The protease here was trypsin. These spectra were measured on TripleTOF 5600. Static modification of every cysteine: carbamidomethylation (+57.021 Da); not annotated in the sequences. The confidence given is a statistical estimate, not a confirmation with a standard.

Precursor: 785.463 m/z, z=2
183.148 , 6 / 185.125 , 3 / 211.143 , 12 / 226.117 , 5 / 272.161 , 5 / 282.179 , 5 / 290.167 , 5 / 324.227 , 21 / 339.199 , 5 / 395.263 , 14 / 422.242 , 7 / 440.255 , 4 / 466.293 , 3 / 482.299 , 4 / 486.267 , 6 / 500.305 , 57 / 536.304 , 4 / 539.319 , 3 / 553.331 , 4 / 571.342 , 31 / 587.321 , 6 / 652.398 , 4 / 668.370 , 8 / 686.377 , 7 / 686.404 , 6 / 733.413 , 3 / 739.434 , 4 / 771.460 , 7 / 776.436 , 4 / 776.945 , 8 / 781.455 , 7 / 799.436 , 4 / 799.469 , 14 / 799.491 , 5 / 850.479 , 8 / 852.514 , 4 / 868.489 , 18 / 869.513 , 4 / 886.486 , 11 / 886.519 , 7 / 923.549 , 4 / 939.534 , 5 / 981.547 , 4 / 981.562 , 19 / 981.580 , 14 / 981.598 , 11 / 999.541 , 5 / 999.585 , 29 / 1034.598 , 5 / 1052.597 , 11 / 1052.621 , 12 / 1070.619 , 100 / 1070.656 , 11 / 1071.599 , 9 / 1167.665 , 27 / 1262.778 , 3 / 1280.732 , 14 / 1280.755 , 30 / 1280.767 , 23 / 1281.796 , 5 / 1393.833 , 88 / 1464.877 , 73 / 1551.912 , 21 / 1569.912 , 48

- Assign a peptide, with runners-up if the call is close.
  FPQLTVLSIAPLLAS
ID confidence: 99%
Not ruled out: nothing close

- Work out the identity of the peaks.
  183.148 = internal PL-CO, 185.125 = internal IA, 211.143 = internal PL, 226.117 = internal PQ, 272.161 = y3-H2O, 282.179 = internal IAP, 290.167 = y3, 324.227 = internal PLL, 339.199 = internal PQL, 395.263 = internal IAPL, 440.255 = internal PQLT, 482.299 = y5-H2O, 486.267 = b4, 500.305 = y5, 539.319 = internal PQLTV, 553.331 = y6-H2O, 571.342 = y6, 587.321 = b5, 652.398 = internal PQLTVL, 668.370 = b6-H2O, 686.377 = b6, 771.460 = y8, 776.945 = precursor-NH3++, 781.455 = b7-H2O, 799.469 = b7, 868.489 = b8-H2O, 886.519 = b8, 981.580 = b9-H2O, 999.585 = b9, 1052.621 = b10-H2O, 1070.619 = b10, 1167.665 = b11, 1280.767 = b12, 1393.833 = b13, 1464.877 = b14, 1569.912 = precursor

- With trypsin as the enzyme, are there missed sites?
  No, none.

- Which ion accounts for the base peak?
  The peak at m/z 1070.619 comes from b10, that is, the first 10 residues (FPQLTVLSIA), charge 1+.

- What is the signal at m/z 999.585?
  The ion at m/z 999.585 is b9, corresponding to the first 9 residues (FPQLTVLSI), charge 1+.